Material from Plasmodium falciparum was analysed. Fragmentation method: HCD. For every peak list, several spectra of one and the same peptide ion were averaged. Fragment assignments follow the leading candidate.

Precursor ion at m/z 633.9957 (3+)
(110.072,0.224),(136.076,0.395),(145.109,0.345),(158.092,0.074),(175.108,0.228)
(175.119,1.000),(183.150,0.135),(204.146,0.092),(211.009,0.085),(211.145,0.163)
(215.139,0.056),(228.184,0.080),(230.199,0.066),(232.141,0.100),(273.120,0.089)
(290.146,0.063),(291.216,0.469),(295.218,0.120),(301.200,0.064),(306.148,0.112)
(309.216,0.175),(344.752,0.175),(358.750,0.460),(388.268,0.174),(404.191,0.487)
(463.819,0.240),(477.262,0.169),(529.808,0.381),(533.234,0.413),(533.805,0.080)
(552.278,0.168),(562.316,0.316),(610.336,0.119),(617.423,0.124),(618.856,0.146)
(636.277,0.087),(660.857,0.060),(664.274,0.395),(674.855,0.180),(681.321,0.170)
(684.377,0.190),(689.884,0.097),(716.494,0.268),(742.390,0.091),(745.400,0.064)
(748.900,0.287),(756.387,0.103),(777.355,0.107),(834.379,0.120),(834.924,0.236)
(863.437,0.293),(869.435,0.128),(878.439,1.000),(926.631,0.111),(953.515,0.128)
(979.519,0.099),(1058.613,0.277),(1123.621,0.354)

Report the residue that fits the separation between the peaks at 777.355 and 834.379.
The peaks are 57.024 apart, matching glycine (G) with residue mass 57.021.

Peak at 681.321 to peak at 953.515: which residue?
That is a gap of 272.194, so it matches lysine (K) with an iTRAQ 4-plex tag (residue mass 272.197).

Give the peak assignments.
175.119 → y1 +R
290.146 → y2 +D
552.278 → y4 +YV
681.321 → y5 +E
953.515 → y6 +K(+144.10)
477.262 → y6²⁺
533.805 → y7²⁺ +L
1123.621 → y8 +G
562.316 → y8²⁺
618.856 → y9²⁺ +I
684.377 → y10²⁺ +M
748.900 → y11²⁺ +E
834.924 → y13²⁺ +GD
232.141 → b1 +(+144.10)-S
404.191 → b3 +GD
533.234 → b4 +E
664.274 → b5 +M
777.355 → b6 +I
834.379 → b7 +G
610.336 → b9²⁺ +LK(+144.10)
674.855 → b10²⁺ +E
756.387 → b11²⁺ +Y
863.437 → b13²⁺ +VD
158.092 → y1-NH3
273.120 → y2-NH3
204.146 → a1
636.277 → a5
136.076 → Imm-Y
145.109 → intact tag

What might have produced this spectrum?
1) (+144.10)-SGDEMIGLK(+144.10)EYVDR [confident, 99%]

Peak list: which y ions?
y1, y2, y4, y5, y6, y7, y8, y9, y10, y11 and y13.

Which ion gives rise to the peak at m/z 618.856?
m/z 618.856 is y9²⁺: the last 9 residues (IGLKEYVDR), charge 2+.